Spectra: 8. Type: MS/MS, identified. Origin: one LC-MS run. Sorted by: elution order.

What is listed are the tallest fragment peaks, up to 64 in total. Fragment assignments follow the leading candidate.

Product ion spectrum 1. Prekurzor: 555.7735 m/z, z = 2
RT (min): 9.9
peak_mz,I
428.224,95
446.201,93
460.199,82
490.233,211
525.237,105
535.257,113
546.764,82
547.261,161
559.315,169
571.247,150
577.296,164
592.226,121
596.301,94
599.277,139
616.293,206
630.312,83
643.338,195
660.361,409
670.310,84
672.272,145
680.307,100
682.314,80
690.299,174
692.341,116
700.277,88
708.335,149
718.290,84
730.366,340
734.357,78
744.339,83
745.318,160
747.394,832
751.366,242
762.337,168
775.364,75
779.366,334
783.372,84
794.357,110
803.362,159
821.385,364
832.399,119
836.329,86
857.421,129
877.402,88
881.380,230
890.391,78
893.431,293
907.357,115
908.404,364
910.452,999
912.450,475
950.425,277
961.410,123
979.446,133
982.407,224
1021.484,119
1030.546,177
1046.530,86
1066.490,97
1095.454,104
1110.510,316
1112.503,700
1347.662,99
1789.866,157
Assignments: y5 at 559.32, y6 at 660.36, y7 at 747.39, y8 at 910.45, b6 at 680.31, b7 at 794.36, b8 at 908.40, b9 at 979.45, b9^2 at 490.23, y6-NH3 at 643.34, y7-NH3 at 730.37, y8-NH3 at 893.43, y9-H2O at 1021.48, b8-H2O at 890.39, b8-NH3^2 at 446.20, b9-H2O at 961.41, p-H2O^2 at 546.76, p-NH3^2 at 547.26, int KNNA at 428.22
Leading candidate: AEYSTKNNAL - almost certain
Modifications: none
Formula: C47H75N13O18
Precursor error: -2.6 ppm
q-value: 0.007
Taxon: Homo sapiens
Precursor neutral mass: 1109.532 Da

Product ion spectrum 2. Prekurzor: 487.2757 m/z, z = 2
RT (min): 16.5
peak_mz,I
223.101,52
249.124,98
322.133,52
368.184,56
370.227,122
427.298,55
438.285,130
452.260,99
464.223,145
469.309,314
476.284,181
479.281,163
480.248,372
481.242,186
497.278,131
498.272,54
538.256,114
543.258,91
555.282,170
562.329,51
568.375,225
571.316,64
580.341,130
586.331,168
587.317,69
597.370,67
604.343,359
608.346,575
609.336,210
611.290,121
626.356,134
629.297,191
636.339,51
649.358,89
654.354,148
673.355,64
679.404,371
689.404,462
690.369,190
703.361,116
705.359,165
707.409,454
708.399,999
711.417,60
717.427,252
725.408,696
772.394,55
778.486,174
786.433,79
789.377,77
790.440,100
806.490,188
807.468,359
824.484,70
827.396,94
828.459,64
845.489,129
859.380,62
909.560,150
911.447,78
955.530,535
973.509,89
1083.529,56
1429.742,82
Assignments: y2 at 249.12, y4 at 476.28, y5 at 604.34, y6 at 717.43, y7 at 845.49, b4 at 498.27, b5 at 626.36, b6 at 725.41, b7 at 824.48, y5-NH3 at 587.32, y7-NH3 at 828.46, b4-H2O at 480.25, b4-NH3 at 481.24, b5-H2O at 608.35, b5-NH3 at 609.34, b6-H2O at 707.41, b6-NH3 at 708.40, b7-H2O at 806.49, b7-NH3 at 807.47, int IQKV at 469.31
Leading candidate: QQIQKVVM - almost certain
Modifications: none
Formula: C42H76N12O12S
Precursor error: -5.9 ppm
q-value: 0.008
Taxon: Homo sapiens
Precursor neutral mass: 972.537 Da

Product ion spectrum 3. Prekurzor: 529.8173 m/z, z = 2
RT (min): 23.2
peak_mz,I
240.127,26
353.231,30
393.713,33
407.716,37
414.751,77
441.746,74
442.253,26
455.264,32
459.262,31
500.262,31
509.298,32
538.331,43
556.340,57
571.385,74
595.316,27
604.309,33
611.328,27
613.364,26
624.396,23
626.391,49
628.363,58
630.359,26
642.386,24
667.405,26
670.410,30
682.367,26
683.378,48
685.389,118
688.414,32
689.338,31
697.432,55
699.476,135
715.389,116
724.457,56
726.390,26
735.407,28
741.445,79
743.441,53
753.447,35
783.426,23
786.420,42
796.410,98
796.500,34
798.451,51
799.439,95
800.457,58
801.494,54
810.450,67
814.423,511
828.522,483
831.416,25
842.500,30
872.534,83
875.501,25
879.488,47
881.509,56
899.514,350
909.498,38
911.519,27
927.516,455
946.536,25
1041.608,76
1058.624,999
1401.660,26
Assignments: y5 at 571.39, y6 at 699.48, y7 at 828.52, b8 at 927.52, b6-NH3 at 726.39, b8-H2O^2 at 455.26, p at 1058.62
Leading candidate: MVEKRVLAL - highly likely
Modifications: none
Formula: C47H87N13O12S
Precursor error: -11.1 ppm
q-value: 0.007
Precursor neutral mass: 1057.620 Da

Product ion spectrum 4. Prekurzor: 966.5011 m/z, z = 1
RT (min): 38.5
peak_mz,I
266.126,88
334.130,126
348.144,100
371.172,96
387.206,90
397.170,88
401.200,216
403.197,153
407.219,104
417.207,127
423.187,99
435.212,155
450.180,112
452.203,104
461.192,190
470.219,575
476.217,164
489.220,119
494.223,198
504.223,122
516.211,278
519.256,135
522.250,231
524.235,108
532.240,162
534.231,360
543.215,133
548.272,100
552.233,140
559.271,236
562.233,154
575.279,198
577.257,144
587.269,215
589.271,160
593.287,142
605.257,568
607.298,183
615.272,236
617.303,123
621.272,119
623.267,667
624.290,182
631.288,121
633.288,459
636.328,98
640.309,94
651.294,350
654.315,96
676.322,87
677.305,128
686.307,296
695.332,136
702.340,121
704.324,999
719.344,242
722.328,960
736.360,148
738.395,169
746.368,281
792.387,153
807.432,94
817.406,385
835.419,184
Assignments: y7 at 738.40, b4 at 401.20, b6 at 651.29, b7 at 722.33, b8 at 835.42, b5-H2O at 470.22, b6-H2O at 633.29, b7-H2O at 704.32, b8-H2O at 817.41, int ATSY at 423.19
Leading candidate: VEATSYALL - highly likely
Modifications: none
Formula: C44H71N9O15
Precursor error: -13.6 ppm
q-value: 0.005
Precursor neutral mass: 965.494 Da

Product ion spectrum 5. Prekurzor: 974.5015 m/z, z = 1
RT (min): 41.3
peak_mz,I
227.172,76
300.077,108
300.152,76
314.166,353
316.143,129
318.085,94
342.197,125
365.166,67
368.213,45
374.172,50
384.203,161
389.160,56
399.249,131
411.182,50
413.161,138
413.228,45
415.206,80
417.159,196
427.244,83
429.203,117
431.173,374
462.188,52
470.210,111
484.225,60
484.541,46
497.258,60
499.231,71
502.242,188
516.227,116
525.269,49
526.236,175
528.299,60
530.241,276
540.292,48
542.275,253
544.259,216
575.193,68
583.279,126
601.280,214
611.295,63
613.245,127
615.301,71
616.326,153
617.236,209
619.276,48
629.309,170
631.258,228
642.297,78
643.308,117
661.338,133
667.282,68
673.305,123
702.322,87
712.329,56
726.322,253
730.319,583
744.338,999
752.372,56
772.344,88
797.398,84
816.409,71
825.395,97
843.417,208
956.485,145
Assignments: y6 at 661.34, b3 at 314.17, b4 at 427.24, b5 at 542.28, b6 at 629.31, b7 at 744.34, b8 at 843.42, y4-H2O at 415.21, y5-H2O at 530.24, y6-H2O at 643.31, b6-H2O at 611.30, b7-H2O at 726.32, b8-H2O at 825.40, p-H2O at 956.49, int DSD-H2O at 300.08, int LDS at 316.14, int DSD at 318.09, int ILD at 342.20, int DSDV at 417.16, int LDSD at 431.17
Leading candidate: AEILDSDVL - highly likely
Modifications: none
Formula: C42H71N9O17
Precursor error: -2.6 ppm
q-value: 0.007
Taxon: Homo sapiens
Precursor neutral mass: 973.494 Da

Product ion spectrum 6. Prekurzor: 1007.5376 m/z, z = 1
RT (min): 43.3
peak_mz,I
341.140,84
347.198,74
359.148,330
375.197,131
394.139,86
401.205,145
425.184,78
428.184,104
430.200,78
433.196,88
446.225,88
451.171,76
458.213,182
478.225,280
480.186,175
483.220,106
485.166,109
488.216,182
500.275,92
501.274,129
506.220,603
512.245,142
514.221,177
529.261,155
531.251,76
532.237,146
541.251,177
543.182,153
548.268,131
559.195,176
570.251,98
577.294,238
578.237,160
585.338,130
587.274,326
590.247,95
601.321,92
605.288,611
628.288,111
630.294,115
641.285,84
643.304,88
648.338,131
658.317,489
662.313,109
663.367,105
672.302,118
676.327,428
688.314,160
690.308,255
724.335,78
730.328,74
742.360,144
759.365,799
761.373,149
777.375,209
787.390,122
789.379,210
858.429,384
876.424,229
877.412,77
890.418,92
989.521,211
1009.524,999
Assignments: b3 at 359.15, b4 at 506.22, b5 at 605.29, b6 at 676.33, b7 at 777.38, b8 at 876.42, b4-H2O at 488.22, b5-H2O at 587.27, b6-H2O at 658.32, b7-H2O at 759.37, b8-H2O at 858.43, a4 at 478.23, a5 at 577.29, a6 at 648.34, p-H2O at 989.52, int QFV at 375.20
Leading candidate: TEQFVATVL - highly likely
Modifications: none
Formula: C46H74N10O15
Precursor error: -3.2 ppm
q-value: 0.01
Taxon: Homo sapiens
Precursor neutral mass: 1006.530 Da

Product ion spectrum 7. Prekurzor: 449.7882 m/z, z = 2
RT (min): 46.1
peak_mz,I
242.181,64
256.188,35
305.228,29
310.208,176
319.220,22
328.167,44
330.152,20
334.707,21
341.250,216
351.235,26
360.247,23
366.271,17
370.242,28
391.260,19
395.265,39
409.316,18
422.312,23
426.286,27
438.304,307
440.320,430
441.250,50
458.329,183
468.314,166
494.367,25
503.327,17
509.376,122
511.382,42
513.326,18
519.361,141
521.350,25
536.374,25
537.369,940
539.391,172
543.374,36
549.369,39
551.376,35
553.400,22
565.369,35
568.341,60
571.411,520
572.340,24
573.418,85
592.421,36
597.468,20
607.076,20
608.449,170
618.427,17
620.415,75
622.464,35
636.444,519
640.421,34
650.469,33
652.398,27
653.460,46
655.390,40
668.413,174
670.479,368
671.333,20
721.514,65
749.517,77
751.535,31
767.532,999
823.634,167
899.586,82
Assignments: y4 at 458.33, y5 at 571.41, y6 at 670.48, y7 at 767.53, b3 at 328.17, b4 at 441.25, b6 at 668.41, b6^2 at 334.71, y4-H2O at 440.32, y6-NH3 at 653.46, a6 at 640.42, int PVL at 310.21, int VLK at 341.25, int PVLK at 438.30, int PVLKV at 537.37, int PVLKVV at 636.44
Leading candidate: MPVLKVVL - highly likely
Modifications: none
Formula: C43H79N9O9S
Precursor error: -11.4 ppm
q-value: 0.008
Taxon: Homo sapiens
Precursor neutral mass: 897.562 Da

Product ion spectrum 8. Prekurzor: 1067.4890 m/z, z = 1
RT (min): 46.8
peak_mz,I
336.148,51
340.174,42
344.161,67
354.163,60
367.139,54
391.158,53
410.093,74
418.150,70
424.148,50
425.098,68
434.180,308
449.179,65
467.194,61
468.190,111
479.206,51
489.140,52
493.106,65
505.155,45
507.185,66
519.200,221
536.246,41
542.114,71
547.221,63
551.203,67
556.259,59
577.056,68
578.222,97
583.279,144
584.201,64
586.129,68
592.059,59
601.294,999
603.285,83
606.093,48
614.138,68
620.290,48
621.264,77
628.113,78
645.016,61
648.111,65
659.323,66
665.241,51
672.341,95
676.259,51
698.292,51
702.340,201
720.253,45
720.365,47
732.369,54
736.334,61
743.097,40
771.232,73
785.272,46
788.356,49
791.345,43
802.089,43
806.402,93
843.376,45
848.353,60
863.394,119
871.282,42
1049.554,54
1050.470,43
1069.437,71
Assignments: y3 at 391.16, y5 at 601.29, y6 at 702.34, b4 at 467.19, b8 at 863.39, y5-H2O at 583.28, b4-H2O at 449.18, b6-H2O at 659.32, b7-H2O at 788.36, p-NH3 at 1050.47
Leading candidate: AMYTPIEGW - highly likely
Modifications: none
Formula: C50H70N10O14S
Precursor error: +2.2 ppm
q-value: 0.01
Taxon: Homo sapiens
Precursor neutral mass: 1066.482 Da

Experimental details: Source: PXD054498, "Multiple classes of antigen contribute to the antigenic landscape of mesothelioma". Origin (species): Homo sapiens. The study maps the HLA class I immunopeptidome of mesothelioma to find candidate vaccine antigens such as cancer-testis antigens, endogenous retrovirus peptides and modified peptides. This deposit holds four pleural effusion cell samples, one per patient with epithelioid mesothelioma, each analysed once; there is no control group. Conditions of this sample: material: pleural effusion cells; clinical group: epithelioid malignant pleural mesothelioma; extract: HLA class I peptides (W6/32 immunoprecipitation). Enzyme field: none; sample not digested. Tandem mass spectra were obtained on Bruker Daltonics timsTOF series.